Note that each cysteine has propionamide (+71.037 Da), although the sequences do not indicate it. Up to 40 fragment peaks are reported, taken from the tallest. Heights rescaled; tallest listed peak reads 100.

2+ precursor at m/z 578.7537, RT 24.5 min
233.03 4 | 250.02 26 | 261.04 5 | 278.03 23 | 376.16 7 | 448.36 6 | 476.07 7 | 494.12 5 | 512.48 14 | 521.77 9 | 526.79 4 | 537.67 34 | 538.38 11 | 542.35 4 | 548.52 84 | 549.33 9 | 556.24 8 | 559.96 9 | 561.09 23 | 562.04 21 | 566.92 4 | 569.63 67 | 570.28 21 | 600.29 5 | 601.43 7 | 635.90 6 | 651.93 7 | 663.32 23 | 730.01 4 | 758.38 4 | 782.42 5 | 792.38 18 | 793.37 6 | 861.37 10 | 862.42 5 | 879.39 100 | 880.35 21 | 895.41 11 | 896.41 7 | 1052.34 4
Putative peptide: NYSETWNSR - near certain
Modified residues: none
Calculated mass: 1155.4945 Da
Backbone bonds with an ion: 6 of 8
Neutral mass: 1155.493 Da
Residues the ladder does not order: T5-W6, S8-R9
Peak labels: 879.39 [y7] | 569.63 [precursor-H2O 2+] | 250.02 [a2] | 278.03 [b2] | 663.32 [y5] | 880.35 [y7 isotope] | 792.38 [y6] | 895.41 [b7] | 861.37 [y7-H2O] | 521.77 [y8 2+] | 376.16 [y3] | 896.41 [b7 isotope] | 476.07 [b4-H2O] | 793.37 [y6 isotope] | 261.04 [b2-NH3] | 494.12 [b4]

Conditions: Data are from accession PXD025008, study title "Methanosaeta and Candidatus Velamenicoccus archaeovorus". Recorded for this sample: run type: fraction series; organism: Methanosaeta and Candidatus Velamenicoccus archaeovorus (enrichment culture); material: cells; medium: methanogenic medium with limonene as carbon source; extract: 10 000 S pellet (10kS cells); fraction: gel slice 02. Digestion: trypsin. Spectra from LTQ Orbitrap Velos, fragmentation method CID. Fragment masses are of low resolution, good to about 0.5 m/z.